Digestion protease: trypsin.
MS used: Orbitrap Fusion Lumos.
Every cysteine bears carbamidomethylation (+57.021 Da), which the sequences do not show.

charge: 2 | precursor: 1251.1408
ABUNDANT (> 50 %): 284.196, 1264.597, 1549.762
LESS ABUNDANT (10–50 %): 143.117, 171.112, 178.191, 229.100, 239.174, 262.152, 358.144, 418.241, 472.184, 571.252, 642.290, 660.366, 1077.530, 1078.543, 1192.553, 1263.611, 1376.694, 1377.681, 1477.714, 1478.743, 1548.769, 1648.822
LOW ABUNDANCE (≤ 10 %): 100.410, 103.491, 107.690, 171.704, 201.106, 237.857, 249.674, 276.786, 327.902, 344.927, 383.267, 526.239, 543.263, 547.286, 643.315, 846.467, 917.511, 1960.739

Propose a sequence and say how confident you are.
GLIVPMENVATIADCASVIEGVSR
Confidence: near certain

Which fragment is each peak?
m/z 262.15: y2
m/z 418.24: y4
m/z 547.29: y5
m/z 660.37: y6
m/z 846.47: y8
m/z 917.51: y9
m/z 1077.53: y10
m/z 1192.55: y11
m/z 1263.61: y12
m/z 1376.69: y13
m/z 1477.71: y14
m/z 1548.77: y15
m/z 171.11: b2
m/z 284.20: b3
m/z 383.27: b4
m/z 143.12: a2
m/z 201.11: internal-PM-CO
m/z 229.10: internal-PM
m/z 358.14: internal-PME
m/z 472.18: internal-PMEN
m/z 571.25: internal-PMENV
m/z 642.29: internal-PMENVA

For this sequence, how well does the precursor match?
theoretical_mz=1251.1405; error=+0.2 ppm.

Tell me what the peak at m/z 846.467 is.
The ion observed at m/z 846.467 is y8. It represents the last 8 residues (SVIEGVSR), charge 1+.

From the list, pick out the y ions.
y2, y4, y5, y6, y8, y9, y10, y11, y12, y13, y14 and y15.

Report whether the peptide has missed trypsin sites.
No.